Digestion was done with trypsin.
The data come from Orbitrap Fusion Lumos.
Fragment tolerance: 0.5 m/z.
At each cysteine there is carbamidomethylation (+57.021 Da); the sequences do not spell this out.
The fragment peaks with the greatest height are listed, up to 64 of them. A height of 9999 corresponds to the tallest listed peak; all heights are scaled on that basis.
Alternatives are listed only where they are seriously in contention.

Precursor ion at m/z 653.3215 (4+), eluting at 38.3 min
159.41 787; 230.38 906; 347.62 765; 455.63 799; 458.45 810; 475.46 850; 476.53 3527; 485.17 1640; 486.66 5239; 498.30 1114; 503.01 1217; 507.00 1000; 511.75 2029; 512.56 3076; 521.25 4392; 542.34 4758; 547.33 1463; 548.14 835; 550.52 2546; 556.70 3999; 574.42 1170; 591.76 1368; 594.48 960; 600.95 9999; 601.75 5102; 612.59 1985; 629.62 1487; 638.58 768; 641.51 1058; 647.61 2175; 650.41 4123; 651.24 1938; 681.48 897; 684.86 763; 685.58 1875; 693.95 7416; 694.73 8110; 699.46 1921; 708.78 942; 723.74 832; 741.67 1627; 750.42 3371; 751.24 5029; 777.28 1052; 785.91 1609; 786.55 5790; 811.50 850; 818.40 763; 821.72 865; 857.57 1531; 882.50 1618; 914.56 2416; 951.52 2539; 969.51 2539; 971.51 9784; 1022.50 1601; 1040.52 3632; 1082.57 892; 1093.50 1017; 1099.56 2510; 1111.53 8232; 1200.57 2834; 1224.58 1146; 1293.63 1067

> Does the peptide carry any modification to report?
No.

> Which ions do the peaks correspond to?
485.17 -> b(12) 2+ | 550.52 -> y(11) 2+ | 556.70 -> b(14) 2+ | 600.95 -> y(12) 2+ | 650.41 -> y(13) 2+ | 681.48 -> b(8) or y(6)-H2O | 684.86 -> y(14)-H2O 2+ | 693.95 -> y(14) 2+ | 699.46 -> y(6) | 750.42 -> y(15) 2+ or b(9)-H2O | 785.91 -> y(16) 2+ | 811.50 -> b(19)-H2O 2+ | 818.40 -> y(27) 3+ | 821.72 -> y(17) 2+ | 857.57 -> y(8) | 882.50 -> b(11) | 914.56 -> y(9) | 951.52 -> b(12)-H2O | 969.51 -> b(12) | 971.51 -> y(10) | 1022.50 -> b(13)-H2O | 1040.52 -> b(13) | 1082.57 -> y(11)-NH3 | 1093.50 -> b(14)-H2O | 1099.56 -> y(11) | 1111.53 -> b(14) | 1200.57 -> y(12) | 1224.58 -> b(15) | 1293.63 -> b(16)-H2O

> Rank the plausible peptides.
1. ASGLGHASSGGSAALSVTQGGASSHQATR: 0.99

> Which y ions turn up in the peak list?
y6, y8, y9, y10, y11, y12, y13, y14, y16, y17 and y27.

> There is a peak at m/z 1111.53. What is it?
That peak, m/z 1111.53, is b(14): the first 14 residues (ASGLGHASSGGSAA), charge 1+.